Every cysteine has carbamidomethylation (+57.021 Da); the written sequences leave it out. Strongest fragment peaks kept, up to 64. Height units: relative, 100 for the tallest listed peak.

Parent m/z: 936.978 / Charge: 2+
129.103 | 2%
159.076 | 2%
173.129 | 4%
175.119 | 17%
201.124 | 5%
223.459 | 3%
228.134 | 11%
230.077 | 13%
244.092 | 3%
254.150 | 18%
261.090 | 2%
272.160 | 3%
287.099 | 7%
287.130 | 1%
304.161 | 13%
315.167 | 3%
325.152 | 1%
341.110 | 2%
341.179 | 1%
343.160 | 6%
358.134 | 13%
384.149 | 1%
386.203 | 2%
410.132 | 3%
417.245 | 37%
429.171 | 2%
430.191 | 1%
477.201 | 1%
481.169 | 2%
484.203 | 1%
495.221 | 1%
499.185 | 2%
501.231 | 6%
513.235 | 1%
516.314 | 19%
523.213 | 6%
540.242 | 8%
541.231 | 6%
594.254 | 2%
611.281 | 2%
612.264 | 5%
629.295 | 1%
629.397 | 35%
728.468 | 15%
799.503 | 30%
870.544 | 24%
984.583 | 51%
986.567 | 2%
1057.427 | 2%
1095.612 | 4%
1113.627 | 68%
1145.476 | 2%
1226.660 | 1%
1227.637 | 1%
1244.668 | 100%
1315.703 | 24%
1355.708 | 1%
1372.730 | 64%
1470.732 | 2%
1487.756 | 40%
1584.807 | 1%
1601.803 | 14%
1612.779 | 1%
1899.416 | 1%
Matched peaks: y(11) at 1244.668; y(10) at 1113.627; y(13) at 1372.730; y(9) at 984.583; y(14) at 1487.756; y(3) at 417.245; y(5) at 629.397; y(7) at 799.503; y(12) at 1315.703; y(8) at 870.544; y(4) at 516.314; b(3)-H2O at 254.150; y(1) at 175.119; y(6) at 728.468; y(15) at 1601.803; int. ND at 230.077; y(2) at 304.161; int. NDGA at 358.134; int. IN at 228.134; b(6)-H2O at 540.242; int. NDG at 287.099; int. IND at 343.160; b(5) at 501.231; b(6)-NH3 at 541.231; int. SI at 201.124; b(7)-NH3 at 612.264; int. SI-CO at 173.129; y(10)-H2O at 1095.612; int. SIN at 315.167; int. EN at 244.092; b(3) at 272.160; b(2) at 159.076; b(4) at 386.203; b(7)-H2O at 611.281; y(14)-NH3 at 1470.732; b(11)-NH3 at 1057.427; int. ME at 261.090; b(7) at 629.295; y(11)-H2O at 1226.660; int. SIND at 430.191; y(11)-NH3 at 1227.637; b(5)-NH3 at 484.203; y(13)-NH3 at 1355.708
First choice: ASINDGAMENAAVLVLER, probability 0.99
Intensity explained: 94%; Cleavages seen: 16 of 17; From protein: Riboflavin kinase (ribK, A0A060HLP7); Species: Nitrososphaera viennensis; Order not shown by the fragments: A1-S2

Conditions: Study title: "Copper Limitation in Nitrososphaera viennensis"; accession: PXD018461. The sample was obtained from Nitrososphaera viennensis EN76. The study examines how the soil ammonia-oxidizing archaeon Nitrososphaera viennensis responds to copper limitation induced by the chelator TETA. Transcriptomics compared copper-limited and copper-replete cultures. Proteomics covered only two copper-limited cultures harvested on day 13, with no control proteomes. Sample conditions: strain: EN76; material: cells; treatment: copper limitation (TETA chelator); time: 13 days; extract: TRIzol protein extract. The proteins were cleaved with trypsin. Instrument | Q Exactive Plus. The peak lists were processed by MaxQuant, which moves fragments of known charge to their 1+ m/z.